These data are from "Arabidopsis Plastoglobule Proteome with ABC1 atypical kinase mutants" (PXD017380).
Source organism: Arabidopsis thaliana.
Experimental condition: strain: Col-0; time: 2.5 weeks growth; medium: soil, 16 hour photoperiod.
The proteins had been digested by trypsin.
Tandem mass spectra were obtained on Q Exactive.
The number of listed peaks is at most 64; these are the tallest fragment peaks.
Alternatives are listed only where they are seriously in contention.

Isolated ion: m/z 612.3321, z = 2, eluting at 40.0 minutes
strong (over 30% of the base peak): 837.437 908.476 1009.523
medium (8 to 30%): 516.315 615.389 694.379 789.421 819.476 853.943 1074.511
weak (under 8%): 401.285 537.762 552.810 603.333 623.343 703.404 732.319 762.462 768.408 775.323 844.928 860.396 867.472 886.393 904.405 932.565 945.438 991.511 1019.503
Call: TLTAE[Methyl]AESFLK
Reliability: 90%
Mods: methylation on E5; Elemental formula: C55H90N12O19; Calculated monoisotopic mass: 1222.6445 Da; Mass error: +4.2 ppm; Cleavages seen: 5 of 10; Protein match: ATP synthase subunit alpha, chloroplastic (atpA, P56757); Residues the ladder does not order: T1-L2, E7-K11
Peaks accounted for: 623.343 = y5, 694.379 = y6, 837.437 = y7, 908.476 = y8, 991.511 = y9-H2O, 1009.523 = y9